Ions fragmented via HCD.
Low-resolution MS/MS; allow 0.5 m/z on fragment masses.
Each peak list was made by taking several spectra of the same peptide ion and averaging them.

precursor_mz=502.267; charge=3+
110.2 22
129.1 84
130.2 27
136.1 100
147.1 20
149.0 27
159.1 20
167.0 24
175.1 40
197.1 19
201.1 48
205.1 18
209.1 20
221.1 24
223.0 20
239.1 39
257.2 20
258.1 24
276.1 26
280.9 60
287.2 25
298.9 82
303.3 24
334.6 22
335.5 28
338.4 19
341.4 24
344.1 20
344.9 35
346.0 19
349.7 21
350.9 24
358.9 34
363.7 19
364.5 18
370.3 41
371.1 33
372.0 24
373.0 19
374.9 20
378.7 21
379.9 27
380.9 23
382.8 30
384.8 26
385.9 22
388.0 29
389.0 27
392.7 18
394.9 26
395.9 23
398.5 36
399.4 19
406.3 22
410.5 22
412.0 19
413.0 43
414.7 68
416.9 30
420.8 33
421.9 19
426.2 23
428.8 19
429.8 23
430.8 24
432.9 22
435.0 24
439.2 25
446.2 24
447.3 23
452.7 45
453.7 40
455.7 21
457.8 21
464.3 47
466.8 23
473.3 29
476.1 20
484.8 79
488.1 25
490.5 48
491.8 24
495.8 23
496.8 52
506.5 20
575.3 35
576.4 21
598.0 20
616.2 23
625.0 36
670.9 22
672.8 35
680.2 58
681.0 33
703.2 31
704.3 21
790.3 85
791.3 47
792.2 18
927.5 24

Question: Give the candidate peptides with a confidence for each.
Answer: KQGYTHSQSTIVR
Match confidence: 0.99

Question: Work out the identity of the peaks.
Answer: imm. H at 110.2, b2++ at 129.1, imm. Y at 136.1, y1 at 175.1, b2 at 257.2, y8++ at 464.3, y4 at 488.1, y5 at 575.3, y11++ at 625.0, y6 at 703.2, y7 at 790.3, y7 13C at 791.3, y8 at 927.5

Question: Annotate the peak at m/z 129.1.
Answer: The peak at m/z 129.1 is b2++: the first 2 residues (KQ), charge 2+.

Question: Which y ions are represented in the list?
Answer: y1, y4, y5, y6, y7, y8 and y11.